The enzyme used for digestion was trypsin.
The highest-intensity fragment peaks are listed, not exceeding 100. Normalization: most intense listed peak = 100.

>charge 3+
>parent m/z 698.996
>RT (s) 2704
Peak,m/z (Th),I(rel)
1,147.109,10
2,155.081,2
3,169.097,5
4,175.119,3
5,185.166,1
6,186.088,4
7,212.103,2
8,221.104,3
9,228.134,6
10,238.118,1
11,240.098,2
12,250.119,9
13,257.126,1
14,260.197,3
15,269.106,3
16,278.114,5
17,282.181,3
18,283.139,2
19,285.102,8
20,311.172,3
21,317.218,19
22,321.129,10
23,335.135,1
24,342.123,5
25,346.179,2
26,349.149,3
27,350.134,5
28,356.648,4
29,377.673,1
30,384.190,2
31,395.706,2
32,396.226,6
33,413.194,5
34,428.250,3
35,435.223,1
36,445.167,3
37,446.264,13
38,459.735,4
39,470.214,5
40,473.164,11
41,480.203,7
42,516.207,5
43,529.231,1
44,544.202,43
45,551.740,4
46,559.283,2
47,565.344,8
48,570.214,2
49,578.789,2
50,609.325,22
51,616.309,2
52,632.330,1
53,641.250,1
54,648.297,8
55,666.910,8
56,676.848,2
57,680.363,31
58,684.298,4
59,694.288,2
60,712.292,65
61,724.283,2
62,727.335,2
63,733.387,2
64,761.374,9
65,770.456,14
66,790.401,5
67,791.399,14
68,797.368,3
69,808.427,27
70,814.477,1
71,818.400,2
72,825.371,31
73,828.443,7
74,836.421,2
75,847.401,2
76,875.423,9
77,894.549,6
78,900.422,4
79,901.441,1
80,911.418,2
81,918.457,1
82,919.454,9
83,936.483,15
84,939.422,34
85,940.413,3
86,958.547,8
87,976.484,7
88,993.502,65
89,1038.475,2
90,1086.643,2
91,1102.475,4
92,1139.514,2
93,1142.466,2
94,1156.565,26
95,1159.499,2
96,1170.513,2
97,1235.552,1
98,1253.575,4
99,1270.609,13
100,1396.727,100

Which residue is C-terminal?
Lysine, K.

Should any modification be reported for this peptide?
Yes. The peptide carries the following: oxidation on M1.

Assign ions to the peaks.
{"int(AP)": 169.097, "int(GQ)": 186.088, "b2-CH4SO": 221.104, "int(LN)": 228.134, "int(NY-CO)": 250.119, "int(QQ)": 257.126, "y2": 260.197, "int(NY)": 278.114, "int(PAL)": 282.181, "b2": 285.102, "y3": 317.218, "b6^2": 321.129, "int(NYG)": 335.135, "b3": 342.123, "int(YGQ)": 349.149, "int(YEG)": 350.134, "b7^2": 356.648, "y7-H2O^2": 395.706, "int(PALN)": 396.226, "b8^2": 413.194, "y4-H2O": 428.250, "a4": 445.167, "y4": 446.264, "y8-H2O^2": 459.735, "b9^2": 470.214, "b4": 473.164, "b5-CH4SO": 480.203, "a5": 516.207, "b5": 544.202, "b10^2": 551.740, "y10^2": 578.789, "y5": 609.325, "int(PALNYG)": 616.309, "b6": 641.250, "b7-CH4SO": 648.297, "y6": 680.363, "a7": 684.298, "b7-H2O": 694.288, "b7": 712.292, "b8-CH4SO": 761.374, "y7-H2O": 790.401, "y7-NH3": 791.399, "y7": 808.427, "b8": 825.371, "b9-CH4SO": 875.423, "a9": 911.418, "y8-H2O": 918.457, "y8-NH3": 919.454, "y8": 936.483, "b9": 939.422, "y9-NH3": 976.484, "y9": 993.502, "b10": 1102.475, "b11-NH3": 1142.466, "y10": 1156.565, "b11": 1159.499, "y11-NH3": 1253.575, "y11": 1270.609}

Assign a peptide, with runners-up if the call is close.
1. M(+15.99)HGMAPALNYGQQAYEGLK 0.95